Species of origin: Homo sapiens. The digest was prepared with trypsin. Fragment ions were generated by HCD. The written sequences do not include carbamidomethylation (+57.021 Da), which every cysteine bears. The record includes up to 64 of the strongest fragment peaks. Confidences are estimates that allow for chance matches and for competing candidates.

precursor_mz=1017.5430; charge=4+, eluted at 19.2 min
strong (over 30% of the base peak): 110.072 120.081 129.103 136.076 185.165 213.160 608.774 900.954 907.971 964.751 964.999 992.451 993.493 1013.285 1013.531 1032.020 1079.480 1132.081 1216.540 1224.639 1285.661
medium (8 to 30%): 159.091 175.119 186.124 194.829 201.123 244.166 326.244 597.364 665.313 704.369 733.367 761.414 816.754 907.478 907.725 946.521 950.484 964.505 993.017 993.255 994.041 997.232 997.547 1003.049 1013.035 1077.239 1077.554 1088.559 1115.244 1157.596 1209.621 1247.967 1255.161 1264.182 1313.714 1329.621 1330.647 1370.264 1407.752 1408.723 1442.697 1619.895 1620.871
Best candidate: VLLDGVQNPRAEDLVGKSLYVSATVILHSGSDMVQAER
Conf.: 90%
Mods: none; Mass error: +6.7 ppm; Intensity explained: 74%; Bond coverage: 18 of 37; Source protein: Complement C3 (C3, P01024); Species: Homo sapiens; Neutral mass: 4066.143 Da; Order not fixed by the main ion series: V1-L2, G5-V6, Q7-D13, L14-V15, G16-K17, S22-V25, G30-D32, M33-E37
What each peak is: Imm-H = 110.072, Imm-Y = 136.076, y1 = 175.119, a2 = 185.165, internal GK = 186.124, internal SL = 201.123, b2 = 213.160, b3 = 326.244, b6 = 597.364, y11²⁺ = 608.774, y12²⁺ = 665.313, b13²⁺ = 704.369, y6 = 733.367, y23³⁺ = 816.754, y17²⁺ = 900.954, b18²⁺ = 946.521, y18²⁺ = 950.484, y36⁴⁺ = 964.505, y36⁴⁺ 13C = 964.751, y36⁴⁺ 13C2 = 964.999, y9 = 992.451, b19-H2O²⁺ = 994.041, b19²⁺ = 1003.049, parent-H2O⁴⁺ = 1013.035, parent-NH3⁴⁺ = 1013.285, parent-NH3⁴⁺ 13C = 1013.531, y19²⁺ = 1032.020, y10 = 1079.480, y20²⁺ = 1088.559, y21²⁺ = 1132.081, y32³⁺ = 1157.596, y34³⁺ = 1209.621, y11 = 1216.540, y23²⁺ = 1224.639, y35³⁺ = 1247.967, b24-NH3²⁺ = 1255.161, y36³⁺ = 1285.661, y12 = 1329.621, y13 = 1442.697, b15 = 1619.895